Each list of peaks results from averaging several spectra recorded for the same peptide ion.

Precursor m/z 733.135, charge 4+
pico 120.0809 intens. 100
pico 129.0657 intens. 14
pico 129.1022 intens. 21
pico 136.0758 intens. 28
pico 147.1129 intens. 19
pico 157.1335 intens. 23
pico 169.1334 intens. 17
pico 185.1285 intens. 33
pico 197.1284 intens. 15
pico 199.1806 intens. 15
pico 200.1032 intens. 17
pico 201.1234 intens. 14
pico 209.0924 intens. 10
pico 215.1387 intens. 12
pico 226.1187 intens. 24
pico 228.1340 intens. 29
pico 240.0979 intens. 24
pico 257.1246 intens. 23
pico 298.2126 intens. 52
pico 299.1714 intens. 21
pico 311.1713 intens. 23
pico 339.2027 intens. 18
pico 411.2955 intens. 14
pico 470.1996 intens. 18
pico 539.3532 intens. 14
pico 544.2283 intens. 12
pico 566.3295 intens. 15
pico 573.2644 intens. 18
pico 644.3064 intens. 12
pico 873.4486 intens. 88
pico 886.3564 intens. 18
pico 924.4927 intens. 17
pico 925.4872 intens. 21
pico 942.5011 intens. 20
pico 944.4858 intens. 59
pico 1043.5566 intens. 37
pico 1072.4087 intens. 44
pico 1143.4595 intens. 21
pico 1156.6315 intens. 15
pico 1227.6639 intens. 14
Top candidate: AIILQSEGFC[+57.0215]QDIVQALVAPLQQEMK
How sure: 90%
Mods: carbamidomethylation on C10 | Theoretical neutral mass: 2928.5089 Da | Backbone bonds with an ion: 10 of 25 | Source protein: Phosphoenolpyruvate synthase regulatory protein (ppsR, P0A8A4) | Protein positions: 80-105
Peak labels: {"147.1129": "y1 +K", "873.4486": "y7", "944.4858": "y8 +A", "1043.5566": "y9 +V", "1156.6315": "y10 +L", "1227.6639": "y11 +A", "185.1285": "b2 +AI", "298.2126": "b3 +I", "411.2955": "b4 +L", "539.3532": "b5 +Q", "129.1022": "y1-H2O", "942.5011": "b9-NH3", "157.1335": "a2", "200.1032": "int(QA)", "228.1340": "int(VQ)", "257.1246": "int(QQ)", "299.1714": "int(VQA)", "339.2027": "int(PLQ)", "120.0809": "imm F"}

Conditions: The sample was taken from Escherichia coli. Fragmented using HCD.